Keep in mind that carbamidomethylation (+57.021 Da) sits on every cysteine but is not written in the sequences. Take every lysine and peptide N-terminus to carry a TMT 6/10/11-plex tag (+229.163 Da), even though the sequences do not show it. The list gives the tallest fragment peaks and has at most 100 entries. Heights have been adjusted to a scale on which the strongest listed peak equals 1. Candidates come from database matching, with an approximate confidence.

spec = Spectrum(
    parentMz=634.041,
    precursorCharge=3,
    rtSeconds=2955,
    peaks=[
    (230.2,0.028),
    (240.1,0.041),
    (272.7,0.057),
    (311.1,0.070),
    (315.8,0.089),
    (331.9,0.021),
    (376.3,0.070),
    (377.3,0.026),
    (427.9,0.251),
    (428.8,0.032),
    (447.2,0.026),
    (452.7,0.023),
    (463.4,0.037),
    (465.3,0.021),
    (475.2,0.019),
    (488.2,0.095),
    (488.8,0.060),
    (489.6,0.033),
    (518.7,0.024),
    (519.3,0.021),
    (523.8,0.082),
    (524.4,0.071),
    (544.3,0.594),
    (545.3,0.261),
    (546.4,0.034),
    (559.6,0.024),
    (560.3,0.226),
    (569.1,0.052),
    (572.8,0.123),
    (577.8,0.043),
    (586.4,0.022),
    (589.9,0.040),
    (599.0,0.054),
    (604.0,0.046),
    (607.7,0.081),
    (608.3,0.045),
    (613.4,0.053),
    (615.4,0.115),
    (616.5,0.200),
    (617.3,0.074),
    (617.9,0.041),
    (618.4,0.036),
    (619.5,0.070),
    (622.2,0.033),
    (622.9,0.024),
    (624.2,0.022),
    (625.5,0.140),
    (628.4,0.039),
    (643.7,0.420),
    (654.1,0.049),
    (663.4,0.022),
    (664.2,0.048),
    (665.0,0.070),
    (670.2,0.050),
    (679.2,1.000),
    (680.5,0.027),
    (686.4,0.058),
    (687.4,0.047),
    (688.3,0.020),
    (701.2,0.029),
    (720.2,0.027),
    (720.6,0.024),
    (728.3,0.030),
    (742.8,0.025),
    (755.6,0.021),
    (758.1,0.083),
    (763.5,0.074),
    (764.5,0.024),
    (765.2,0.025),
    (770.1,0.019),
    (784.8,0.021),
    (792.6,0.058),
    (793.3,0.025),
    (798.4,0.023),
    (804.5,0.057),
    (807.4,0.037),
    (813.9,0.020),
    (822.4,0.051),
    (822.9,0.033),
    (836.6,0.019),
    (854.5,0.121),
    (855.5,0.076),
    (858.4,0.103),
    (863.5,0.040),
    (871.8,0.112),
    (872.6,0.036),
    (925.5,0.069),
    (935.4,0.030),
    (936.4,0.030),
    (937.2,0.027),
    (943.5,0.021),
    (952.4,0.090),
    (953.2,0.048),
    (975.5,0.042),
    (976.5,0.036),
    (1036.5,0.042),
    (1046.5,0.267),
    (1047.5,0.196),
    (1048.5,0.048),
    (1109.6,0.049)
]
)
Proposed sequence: IFEVEGAAPAAAPAK (near certain)
Modifications: only the fixed ones | Calculated mass: 1899.0871 Da | Matched intensity: 51% | Protein match: Dihydrolipoyllysine-residue acetyltransferase component of pyruvate dehydrogenase complex (aceF, P06959) | Position in protein: 277-291 | Taxon: Escherichia coli | Order not shown by the fragments: I1-A7
Annotated peaks: 376.3 is y1, 447.2 is y2, 544.3 is y3, 615.4 is y4, 686.4 is y5, 854.5 is y7, 427.9 is y7(2+), 925.5 is y8, 975.5 is b7, 488.2 is b7(2+), 1046.5 is b8, 523.8 is b8(2+), 572.8 is b9(2+), 607.7 is b10(2+), 643.7 is b11(2+), 679.2 is b12(2+), 545.3 is y3 isotope, 855.5 is y7 isotope, 1047.5 is b8 isotope

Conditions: The sample under study is from Escherichia coli. DH5-alpha E. coli grown in LB, lysed, trypsin-digested, TMT-labelled and multiplexed with varying carrier proteome and BSA; analysed on Orbitrap Fusion by data-dependent MS2 or SPS-MS3 with real-time search. The sample: strain: DH5-alpha; material: cell lysate digest; medium: LB broth. Proteins were cut into peptides with trypsin. Fragmentation by CID; spectra measured on Orbitrap Fusion. The fragment scans are low resolution (about ±0.5 m/z).